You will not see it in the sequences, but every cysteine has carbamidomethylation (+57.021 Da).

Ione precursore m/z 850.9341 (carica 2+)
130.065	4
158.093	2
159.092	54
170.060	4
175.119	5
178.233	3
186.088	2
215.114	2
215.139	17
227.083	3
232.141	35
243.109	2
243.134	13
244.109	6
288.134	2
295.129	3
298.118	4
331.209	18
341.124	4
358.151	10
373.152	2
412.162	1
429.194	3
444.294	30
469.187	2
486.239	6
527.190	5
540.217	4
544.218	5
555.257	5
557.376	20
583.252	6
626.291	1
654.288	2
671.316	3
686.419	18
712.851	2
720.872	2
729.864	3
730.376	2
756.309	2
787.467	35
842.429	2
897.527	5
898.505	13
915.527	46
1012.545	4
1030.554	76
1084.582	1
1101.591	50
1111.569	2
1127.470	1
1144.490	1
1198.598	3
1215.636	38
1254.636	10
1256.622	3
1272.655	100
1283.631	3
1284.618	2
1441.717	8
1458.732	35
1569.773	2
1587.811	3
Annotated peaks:
- y1, 175.119
- y2, 232.141
- y3, 331.209
- y4, 444.294
- y5, 557.376
- y6, 686.419
- y7, 787.467
- y8, 915.527
- y9, 1030.554
- y10, 1101.591
- y11, 1215.636
- y12, 1272.655
- y13, 1458.732
- y13++, 729.864
- b2, 243.134
- b4, 486.239
- b6, 671.316
- b10, 1144.490
- y1-NH3, 158.093
- y2-NH3, 215.114
- y8-NH3, 898.505
- y9-H2O, 1012.545
- y11-NH3, 1198.598
- y12-H2O, 1254.636
- y13-NH3, 1441.717
- y13-H2O++, 720.872
- y14-H2O, 1569.773
- b5-NH3, 583.252
- b6-NH3, 654.288
- b10-NH3, 1127.470
- a2, 215.139
- parent-NH3++, 842.429
- internal NA, 186.088
- internal GNA, 243.109
- internal WG, 244.109
- internal WGN, 358.151
- internal EWG, 373.152
- imm. W, 159.092
Likeliest peptide: LEWGNADQTEILVGR
Estimated confidence: very strong, 99%
Mods: none
Formula: C74H117N21O25
Theoretical neutral mass: 1699.8529 Da
Error: +0.4 ppm
Explained intensity: 90%
Bond coverage: 13 of 14
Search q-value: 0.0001
Protein match: WD repeat-containing protein 74-like (LOC113507915, A0A7E5X0H2)
Residues: 55-69
Protein's organism: Trichoplusia ni

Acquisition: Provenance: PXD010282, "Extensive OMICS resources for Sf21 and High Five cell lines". Organisms in this study: Spodoptera frugiperda and Trichoplusia ni. Recorded for this sample: strain: High Five; material: cells; extract: tryptic peptides, high pH reversed-phase prefractionated; method: MaxQuant Andromeda peak list, HCD FTMS. Protease used: trypsin. These are deconvoluted peaks, so an ion of higher charge, the precursor included, can appear at its 1+ m/z.